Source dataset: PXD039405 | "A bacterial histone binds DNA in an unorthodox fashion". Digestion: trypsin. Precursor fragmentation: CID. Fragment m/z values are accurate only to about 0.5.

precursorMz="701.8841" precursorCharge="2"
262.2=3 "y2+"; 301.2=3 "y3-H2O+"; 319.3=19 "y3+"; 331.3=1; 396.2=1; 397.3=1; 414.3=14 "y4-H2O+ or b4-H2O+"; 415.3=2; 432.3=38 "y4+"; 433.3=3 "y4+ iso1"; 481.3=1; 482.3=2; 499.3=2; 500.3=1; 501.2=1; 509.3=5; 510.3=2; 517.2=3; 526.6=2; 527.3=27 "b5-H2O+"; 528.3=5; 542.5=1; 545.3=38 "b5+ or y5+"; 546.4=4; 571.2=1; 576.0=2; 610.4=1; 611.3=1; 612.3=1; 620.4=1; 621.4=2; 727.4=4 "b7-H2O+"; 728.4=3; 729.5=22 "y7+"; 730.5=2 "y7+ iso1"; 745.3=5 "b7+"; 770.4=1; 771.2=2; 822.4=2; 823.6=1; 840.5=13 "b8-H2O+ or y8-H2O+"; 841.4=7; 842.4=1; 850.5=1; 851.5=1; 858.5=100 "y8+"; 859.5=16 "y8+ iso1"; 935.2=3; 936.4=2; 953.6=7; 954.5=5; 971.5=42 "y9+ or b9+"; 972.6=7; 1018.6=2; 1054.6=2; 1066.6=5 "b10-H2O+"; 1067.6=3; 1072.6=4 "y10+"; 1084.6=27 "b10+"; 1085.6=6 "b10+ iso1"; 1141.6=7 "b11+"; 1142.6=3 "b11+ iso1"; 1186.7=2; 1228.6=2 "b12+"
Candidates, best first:
* DTNTIEALILGSR (99%)
Modifications: none
Elemental formula: C59H103N17O22
Monoisotopic mass: 1401.7464 Da
Error: +5.2 ppm
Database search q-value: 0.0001
Organism: Bdellovibrio bacteriovorus
Precursor neutral mass: 1401.754 Da
Order taken from the database: D1-N3, T4-I5